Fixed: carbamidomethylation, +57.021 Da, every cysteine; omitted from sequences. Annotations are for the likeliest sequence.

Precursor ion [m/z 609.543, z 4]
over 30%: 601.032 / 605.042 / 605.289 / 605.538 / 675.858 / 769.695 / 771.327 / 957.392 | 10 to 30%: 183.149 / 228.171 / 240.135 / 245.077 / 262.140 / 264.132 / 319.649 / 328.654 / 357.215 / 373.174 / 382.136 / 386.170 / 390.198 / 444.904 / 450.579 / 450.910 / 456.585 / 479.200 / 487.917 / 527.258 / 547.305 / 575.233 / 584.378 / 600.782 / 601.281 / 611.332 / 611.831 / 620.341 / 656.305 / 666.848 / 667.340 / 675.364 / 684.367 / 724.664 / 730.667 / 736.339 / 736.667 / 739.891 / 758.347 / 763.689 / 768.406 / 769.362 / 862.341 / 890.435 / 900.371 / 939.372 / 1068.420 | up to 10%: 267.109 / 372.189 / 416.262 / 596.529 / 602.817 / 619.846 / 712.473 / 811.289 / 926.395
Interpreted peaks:
- 262.140: y(2)
- 390.198: y(3)
- 527.258: y(4)
- 264.132: y(4) 2+
- 656.305: y(5)
- 328.654: y(5) 2+
- 771.327: y(6)
- 386.170: y(6) 2+
- 900.371: y(7)
- 957.392: y(8)
- 479.200: y(8) 2+
- 862.341: y(14) 2+
- 575.233: y(14) 3+
- 926.395: y(15) 2+
- 736.667: y(18) 3+
- 769.695: y(19) 3+
- 228.171: b(2)
- 357.215: b(3)
- 584.378: b(5)
- 712.473: b(6)
- 547.305: b(9) 2+
- 611.332: b(10) 2+
- 675.858: b(11) 2+
- 450.910: b(11) 3+
- 739.891: b(12) 2+
- 768.406: b(13) 2+
- 890.435: b(15) 2+
- 763.689: b(19) 3+
- 372.189: y(3)-H2O
- 373.174: y(3)-NH3
- 319.649: y(5)-H2O 2+
- 939.372: y(8)-H2O
- 1068.420: y(9)-NH3
- 416.262: b(7)-H2O 2+
- 602.817: b(10)-NH3 2+
- 666.848: b(11)-H2O 2+
- 667.340: b(11)-NH3 2+
- 605.042: precursor-H2O 4+
- 605.289: precursor-NH3 4+
- 245.077: ED internal
- 267.109: HE internal
- 382.136: HED internal
- 605.538: precursor-NH3 4+ isotope
Peptide candidates:
1. KVEKVKHEDQQ[+0.9840]QGEDEHQDK (0.35)
2. KVEKVKHEDQQQ[+0.9840]GEDEHQDK (0.30)
3. KVEKVKHEDQ[+0.9840]QQGEDEHQDK (0.30)
The site of the modification is ambiguous.
Protein match: Beta-casein (CSN2, P05814)
Species: Homo sapiens
Precursor neutral mass: 2434.143 Da

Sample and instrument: The sample was prepared from Homo sapiens. Recorded for this sample: material: breast milk. The experiment used HCD for fragmentation.